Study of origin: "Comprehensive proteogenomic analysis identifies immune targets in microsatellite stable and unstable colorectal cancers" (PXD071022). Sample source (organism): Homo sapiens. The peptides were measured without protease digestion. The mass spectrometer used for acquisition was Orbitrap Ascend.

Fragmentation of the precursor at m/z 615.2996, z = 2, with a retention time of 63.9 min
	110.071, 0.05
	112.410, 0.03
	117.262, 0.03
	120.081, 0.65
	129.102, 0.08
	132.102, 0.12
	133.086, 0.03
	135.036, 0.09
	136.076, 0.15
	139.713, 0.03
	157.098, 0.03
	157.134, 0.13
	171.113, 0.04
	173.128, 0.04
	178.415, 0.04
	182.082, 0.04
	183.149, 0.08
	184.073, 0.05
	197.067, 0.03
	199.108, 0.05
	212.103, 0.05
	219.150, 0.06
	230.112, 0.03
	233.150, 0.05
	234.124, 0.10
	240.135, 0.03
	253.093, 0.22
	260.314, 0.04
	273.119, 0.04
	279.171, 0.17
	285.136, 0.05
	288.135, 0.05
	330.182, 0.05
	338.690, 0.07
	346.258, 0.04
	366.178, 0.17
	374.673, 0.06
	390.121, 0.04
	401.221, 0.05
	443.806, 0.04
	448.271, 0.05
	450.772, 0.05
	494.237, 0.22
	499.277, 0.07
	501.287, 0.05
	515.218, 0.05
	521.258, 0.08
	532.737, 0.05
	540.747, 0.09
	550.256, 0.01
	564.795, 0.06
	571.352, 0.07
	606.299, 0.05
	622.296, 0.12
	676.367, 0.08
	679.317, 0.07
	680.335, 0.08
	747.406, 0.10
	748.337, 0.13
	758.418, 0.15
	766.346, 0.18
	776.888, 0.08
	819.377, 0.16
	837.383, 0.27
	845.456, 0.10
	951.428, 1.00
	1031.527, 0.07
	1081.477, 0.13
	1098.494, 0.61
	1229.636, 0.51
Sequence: DHLQQGSANFI
Reliability: very high
Cleavages seen: 9 of 10
Neutral mass: 1228.585 Da
Order taken from the database: D1-H2
Fragment matches:
- imm(H), 110.071
- imm(F), 120.081
- y1, 132.102
- b2, 253.093
- internal-QGS, 273.119
- y2, 279.171
- b3, 366.178
- b7-18^2, 374.673
- b4, 494.237
- b10-18^2, 540.747
- prec-18^2, 606.299
- b5, 622.296
- b6, 679.317
- b7-18, 748.337
- b7, 766.346
- b8-18, 819.377
- b8, 837.383
- b9, 951.428
- b10-17, 1081.477
- b10, 1098.494